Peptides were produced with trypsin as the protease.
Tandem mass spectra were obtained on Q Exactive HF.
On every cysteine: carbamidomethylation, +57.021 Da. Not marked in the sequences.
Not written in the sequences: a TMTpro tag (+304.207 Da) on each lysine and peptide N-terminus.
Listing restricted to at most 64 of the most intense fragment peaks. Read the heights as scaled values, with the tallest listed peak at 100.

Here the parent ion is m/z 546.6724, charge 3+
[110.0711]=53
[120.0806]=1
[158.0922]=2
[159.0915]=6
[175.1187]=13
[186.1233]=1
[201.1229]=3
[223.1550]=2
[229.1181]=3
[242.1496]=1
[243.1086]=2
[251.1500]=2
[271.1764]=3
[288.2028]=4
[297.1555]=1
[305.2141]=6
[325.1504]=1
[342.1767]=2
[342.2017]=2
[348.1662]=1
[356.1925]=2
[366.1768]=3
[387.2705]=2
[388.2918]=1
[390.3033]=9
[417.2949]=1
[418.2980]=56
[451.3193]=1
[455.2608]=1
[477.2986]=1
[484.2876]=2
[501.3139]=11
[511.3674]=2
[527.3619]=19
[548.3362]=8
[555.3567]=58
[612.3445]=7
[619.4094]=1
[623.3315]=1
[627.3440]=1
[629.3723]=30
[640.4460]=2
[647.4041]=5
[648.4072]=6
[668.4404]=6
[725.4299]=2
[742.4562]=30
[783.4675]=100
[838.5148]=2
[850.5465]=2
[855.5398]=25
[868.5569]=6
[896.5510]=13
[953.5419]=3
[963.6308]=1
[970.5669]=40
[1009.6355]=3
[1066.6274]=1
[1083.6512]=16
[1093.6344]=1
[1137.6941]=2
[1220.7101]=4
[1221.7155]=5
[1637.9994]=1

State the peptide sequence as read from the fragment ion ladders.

The neutral mass calculated from the precursor m/z 546.6724 and charge 3+ is 1636.995 Da.

y ions in order from the C-terminus, measured from water plus a proton (19.018):
y1 175.1187: +156.1009 = R
y2 288.2028: +113.0841 = L/I
y3 387.2705: +99.0677 = V
y4 501.3139: +114.0434 = N
y5 629.3723: +128.0584 = Q
y6 742.4562: +113.0839 = L/I
y7 855.5398: +113.0836 = L/I
y8 970.5669: +115.0271 = D
y9 1083.6512: +113.0843 = L/I
y10 1220.7101: +137.0589 = H
Last y ion to MH+: 417.29 = L/I with the terminal +304.21

b series, reading in from the N-terminus, initial value a proton (1.007):
b1 418.2980: +417.2907 = L/I with the terminal +304.21
b2 555.3567: +137.0587 = H
b3 668.4404: +113.0837 = L/I
b4 783.4675: +115.0271 = D
b5 896.5510: +113.0835 = L/I
b6 1009.6355: +113.0845 = L/I
b7 1137.6941: +128.0586 = Q

The spectrum is assigned to LHLDLLQNVLR, calculated mass 1636.995 Da. Note that the steps do not separate L from I.

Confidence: 99%
Interpreted peaks: 110.0711 [Imm-H], 158.0922 [y1-NH3], 175.1187 [y1], 201.1229 [internal LD-CO], 223.1550 [internal HL-CO], 229.1181 [internal LD], 242.1496 [internal LQ], 243.1086 [internal QN], 251.1500 [internal HL], 271.1764 [y2-NH3], 288.2028 [y2], 305.2141 [intact tag], 342.1767 [internal QNV], 342.2017 [internal LDL], 356.1925 [internal LQN], 366.1768 [internal HLD], 387.2705 [y3], 390.3033 [a1], 418.2980 [b1], 455.2608 [internal LQNV], 484.2876 [y4-NH3], 501.3139 [y4], 527.3619 [a2], 555.3567 [b2], 612.3445 [y5-NH3], 629.3723 [y5], 640.4460 [a3], 668.4404 [b3], 725.4299 [y6-NH3], 742.4562 [y6], 783.4675 [b4], 838.5148 [y7-NH3], 855.5398 [y7], 868.5569 [a5], 896.5510 [b5], 953.5419 [y8-NH3], 970.5669 [y8], 1009.6355 [b6], 1066.6274 [y9-NH3], 1083.6512 [y9], 1137.6941 [b7], 1220.7101 [y10], 1221.7155 [y10 13C], 1637.9994 [p]